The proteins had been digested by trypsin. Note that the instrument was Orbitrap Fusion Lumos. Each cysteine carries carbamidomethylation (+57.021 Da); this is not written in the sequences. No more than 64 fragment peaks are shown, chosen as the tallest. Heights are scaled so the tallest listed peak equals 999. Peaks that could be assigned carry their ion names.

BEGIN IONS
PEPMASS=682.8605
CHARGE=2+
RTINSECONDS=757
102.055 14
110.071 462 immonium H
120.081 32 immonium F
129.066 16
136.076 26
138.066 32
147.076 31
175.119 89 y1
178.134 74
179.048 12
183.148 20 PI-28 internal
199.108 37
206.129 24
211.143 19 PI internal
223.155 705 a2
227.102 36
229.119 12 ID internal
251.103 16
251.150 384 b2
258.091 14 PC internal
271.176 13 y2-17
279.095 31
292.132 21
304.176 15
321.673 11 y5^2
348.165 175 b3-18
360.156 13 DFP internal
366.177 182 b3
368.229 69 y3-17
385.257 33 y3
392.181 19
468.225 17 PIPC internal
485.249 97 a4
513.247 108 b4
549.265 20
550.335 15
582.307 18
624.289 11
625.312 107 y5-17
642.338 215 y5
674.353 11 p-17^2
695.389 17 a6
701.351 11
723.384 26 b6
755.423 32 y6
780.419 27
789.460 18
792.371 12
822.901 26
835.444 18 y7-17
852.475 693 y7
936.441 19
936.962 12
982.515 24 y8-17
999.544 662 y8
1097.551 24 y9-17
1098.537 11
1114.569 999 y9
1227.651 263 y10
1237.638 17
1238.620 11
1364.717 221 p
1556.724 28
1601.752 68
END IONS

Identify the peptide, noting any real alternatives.
- HIDFPIPCPLR - 0.99

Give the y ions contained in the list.
y1, y3, y5, y6, y7, y8, y9 and y10.

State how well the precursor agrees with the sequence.
Referenced to the computed m/z of 682.8608, the error is -0.5 ppm.

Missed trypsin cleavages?
None.

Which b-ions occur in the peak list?
b2, b3, b4 and b6.